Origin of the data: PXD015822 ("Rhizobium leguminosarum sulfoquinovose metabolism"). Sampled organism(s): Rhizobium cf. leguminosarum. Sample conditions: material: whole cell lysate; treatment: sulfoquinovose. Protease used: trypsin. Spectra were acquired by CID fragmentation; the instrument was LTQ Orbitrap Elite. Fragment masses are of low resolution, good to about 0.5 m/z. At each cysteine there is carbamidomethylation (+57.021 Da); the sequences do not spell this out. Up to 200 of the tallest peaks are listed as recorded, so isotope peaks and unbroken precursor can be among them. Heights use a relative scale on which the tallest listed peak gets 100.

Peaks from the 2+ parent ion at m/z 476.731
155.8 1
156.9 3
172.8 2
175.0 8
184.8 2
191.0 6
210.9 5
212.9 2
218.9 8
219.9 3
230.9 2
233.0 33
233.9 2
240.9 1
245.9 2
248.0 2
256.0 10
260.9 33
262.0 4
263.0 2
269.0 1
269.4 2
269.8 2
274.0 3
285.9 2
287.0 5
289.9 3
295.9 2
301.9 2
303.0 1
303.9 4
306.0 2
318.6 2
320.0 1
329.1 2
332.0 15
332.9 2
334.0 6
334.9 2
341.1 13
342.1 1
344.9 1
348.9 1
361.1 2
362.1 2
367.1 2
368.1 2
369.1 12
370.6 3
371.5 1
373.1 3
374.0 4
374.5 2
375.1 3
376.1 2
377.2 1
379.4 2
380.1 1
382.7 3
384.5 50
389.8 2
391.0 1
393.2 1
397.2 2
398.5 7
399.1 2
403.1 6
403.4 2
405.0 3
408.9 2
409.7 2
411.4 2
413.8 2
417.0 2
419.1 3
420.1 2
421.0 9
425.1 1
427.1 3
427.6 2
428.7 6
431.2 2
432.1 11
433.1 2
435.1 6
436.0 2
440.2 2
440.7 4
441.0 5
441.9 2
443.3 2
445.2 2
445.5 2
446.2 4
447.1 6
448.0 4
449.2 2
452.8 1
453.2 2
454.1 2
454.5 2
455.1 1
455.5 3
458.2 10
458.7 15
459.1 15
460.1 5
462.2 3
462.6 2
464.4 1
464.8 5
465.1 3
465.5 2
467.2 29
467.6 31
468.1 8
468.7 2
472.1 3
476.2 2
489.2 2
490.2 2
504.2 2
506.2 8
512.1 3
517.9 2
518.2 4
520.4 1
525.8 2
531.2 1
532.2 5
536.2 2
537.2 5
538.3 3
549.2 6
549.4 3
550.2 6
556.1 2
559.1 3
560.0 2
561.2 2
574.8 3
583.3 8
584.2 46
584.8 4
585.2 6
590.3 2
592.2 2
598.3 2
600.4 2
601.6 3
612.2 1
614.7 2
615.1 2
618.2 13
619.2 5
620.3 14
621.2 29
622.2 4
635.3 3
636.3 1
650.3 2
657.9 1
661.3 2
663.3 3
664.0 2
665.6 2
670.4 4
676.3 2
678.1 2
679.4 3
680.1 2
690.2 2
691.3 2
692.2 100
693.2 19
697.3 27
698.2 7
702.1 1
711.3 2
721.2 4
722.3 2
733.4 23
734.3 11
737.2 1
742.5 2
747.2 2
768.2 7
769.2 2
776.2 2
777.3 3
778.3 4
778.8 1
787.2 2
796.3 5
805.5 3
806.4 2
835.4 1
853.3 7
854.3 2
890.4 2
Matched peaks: 175.0 (y1), 435.1 (y3), 506.2 (y4), 621.2 (y5), 692.2 (y6), 260.9 (b2), 332.0 (b3), 447.1 (b4), 518.2 (b5), 778.3 (b7), 233.0 (a2), 467.6 (parent-H2O^2+), 436.0 (y3 isotope), 622.2 (y5 isotope), 693.2 (y6 isotope)
Ranked matches:
- FLADAMER: very strong
Mods: none; Formula: C41H65N11O13S; Theoretical neutral mass: 951.4484 Da; Backbone bonds with an ion: 5 of 7; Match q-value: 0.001; Protein match: Chaperonin GroEL (groL, A0A7Y2W3H6); Precursor neutral mass: 951.447 Da; Order taken from the database: F1-L2, M6-E7